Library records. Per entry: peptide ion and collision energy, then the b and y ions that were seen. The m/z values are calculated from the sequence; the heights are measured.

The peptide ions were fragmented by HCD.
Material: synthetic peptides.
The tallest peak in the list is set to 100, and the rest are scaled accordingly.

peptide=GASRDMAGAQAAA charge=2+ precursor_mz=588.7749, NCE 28
129.066	2	b2
161.092	12	y2
232.129	9	y3
360.188	6	y4
409.185	11	b9++
473.214	60	b10++
508.733	100	b11++
544.251	22	b12++
618.266	4	b6
689.304	5	b7
817.362	17	b9
945.421	16	b10
1016.458	12	b11

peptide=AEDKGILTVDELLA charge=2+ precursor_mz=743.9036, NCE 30
201.087	12	b2
203.139	58	y2
316.114	3	b3
316.223	4	y3
414.727	6	b8++
444.209	3	b4
464.261	6	b9++
501.230	2	b5
521.774	43	b10++
586.296	49	b11++
614.314	34	b6
642.838	5	b12++
727.398	42	b7
760.409	3	y7
828.446	27	b8
927.515	28	b9
1042.542	30	b10
1171.584	100	b11
1284.668	54	b12

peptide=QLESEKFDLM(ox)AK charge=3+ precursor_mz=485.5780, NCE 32
147.113	100	y1
218.150	30	y2
242.150	14	b2
434.733	17	y7++
478.269	29	y4
542.771	53	y9++
593.296	40	y5
607.292	28	y10++
740.365	49	y6